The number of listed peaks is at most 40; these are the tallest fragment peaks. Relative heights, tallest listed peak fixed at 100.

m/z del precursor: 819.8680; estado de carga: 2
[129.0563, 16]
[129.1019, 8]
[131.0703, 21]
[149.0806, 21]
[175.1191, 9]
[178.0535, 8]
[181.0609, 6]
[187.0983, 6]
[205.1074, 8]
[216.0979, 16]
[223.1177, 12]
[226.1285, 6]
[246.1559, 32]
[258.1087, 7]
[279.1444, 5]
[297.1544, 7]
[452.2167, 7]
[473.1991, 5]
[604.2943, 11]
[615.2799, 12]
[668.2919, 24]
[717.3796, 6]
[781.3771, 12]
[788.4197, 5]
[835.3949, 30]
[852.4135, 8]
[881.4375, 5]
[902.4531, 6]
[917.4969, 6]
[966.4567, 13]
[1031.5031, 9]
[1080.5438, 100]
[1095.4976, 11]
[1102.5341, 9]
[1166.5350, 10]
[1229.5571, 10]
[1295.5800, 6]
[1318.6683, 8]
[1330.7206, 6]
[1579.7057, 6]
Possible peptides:
- SQQEAENAISEM[Oxidation]TGK - confident
Modifications: oxidation on M12
Chemical formula: C64H107N19O29S
Share of listed intensity explained: 39%
From protein: RRM domain-containing protein (LOC112279194, A0A2K1L0S1)
Order not shown by the fragments: S1-Q2, S10-E11, M12-K15
Matched peaks:
| m/z | ion |
|---|---|
| 129.1019 | y(1)-H2O+ |
| 216.0979 | b(2)+ |
| 452.2167 | y(4)+ |
| 473.1991 | b(4)+ |
| 604.2943 | y(6)-CH4SO+ |
| 668.2919 | y(6)+ |
| 717.3796 | y(7)-CH4SO+ |
| 781.3771 | y(7)+ |
| 788.4197 | y(8)-CH4SO+ |
| 835.3949 | y(8)-NH3+ |
| 852.4135 | y(8)+ |
| 902.4531 | y(9)-CH4SO+ |
| 966.4567 | y(9)+ |
| 1031.5031 | y(10)-CH4SO+ |
| 1095.4976 | y(10)+ |
| 1102.5341 | y(11)-CH4SO+ |
| 1166.5350 | y(11)+ |
| 1295.5800 | y(12)+ |

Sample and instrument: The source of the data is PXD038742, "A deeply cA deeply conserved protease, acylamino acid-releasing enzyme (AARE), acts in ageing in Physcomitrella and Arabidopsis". Experimental condition: organism: Physcomitrella patens. Proteins were cut into peptides with trypsin. Instrument for these spectra: Q Exactive.